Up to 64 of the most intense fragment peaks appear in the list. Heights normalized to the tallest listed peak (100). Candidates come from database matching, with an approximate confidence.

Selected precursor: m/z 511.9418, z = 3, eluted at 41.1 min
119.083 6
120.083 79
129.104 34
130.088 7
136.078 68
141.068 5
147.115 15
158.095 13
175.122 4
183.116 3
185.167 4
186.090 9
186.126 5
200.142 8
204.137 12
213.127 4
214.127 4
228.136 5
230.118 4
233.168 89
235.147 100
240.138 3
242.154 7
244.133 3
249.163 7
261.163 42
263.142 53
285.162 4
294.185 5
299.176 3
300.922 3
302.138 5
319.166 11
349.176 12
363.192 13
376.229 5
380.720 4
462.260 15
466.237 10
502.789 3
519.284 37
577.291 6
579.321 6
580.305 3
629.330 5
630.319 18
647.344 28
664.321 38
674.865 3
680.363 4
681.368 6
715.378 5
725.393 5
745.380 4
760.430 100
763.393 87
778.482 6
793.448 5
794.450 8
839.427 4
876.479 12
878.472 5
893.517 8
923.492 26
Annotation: 147.115 [y1], 204.137 [y2], 319.166 [y3], 466.237 [y4], 579.321 [y5], 878.472 [y8], 674.865 [y12++], 186.090 [b2], 129.104 [y1-H2O], 130.088 [y1-NH3], 186.126 [y2-H2O], 302.138 [y3-NH3], 158.095 [a2], 120.083 [imm F]
Call: NANVEKGEILFN[Deamidated]GK (confidence 0.90)
Modified residues: deamidation on N12; Molecular formula: C67H108N18O23; Monoisotopic mass: 1532.7835 Da; Error: +13.1 ppm; Bonds covered: 7 of 13; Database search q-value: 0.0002; Organism: Carnobacterium maltaromaticum; Observed mass: 1532.804 Da; Order taken from the database: N1-A2, N3-K6, G7-I9

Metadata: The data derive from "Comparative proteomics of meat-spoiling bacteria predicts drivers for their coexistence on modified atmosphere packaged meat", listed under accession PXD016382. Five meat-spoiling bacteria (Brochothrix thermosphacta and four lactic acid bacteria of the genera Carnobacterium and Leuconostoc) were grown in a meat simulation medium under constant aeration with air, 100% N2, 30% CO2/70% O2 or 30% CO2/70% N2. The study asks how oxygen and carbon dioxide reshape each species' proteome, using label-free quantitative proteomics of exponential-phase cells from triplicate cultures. Sample conditions: material: bacterial cells; medium: meat simulation medium; time: exponential growth phase. Protein cleavage by trypsin. The instrument was Q Exactive HF-X, and the fragmentation method was HCD.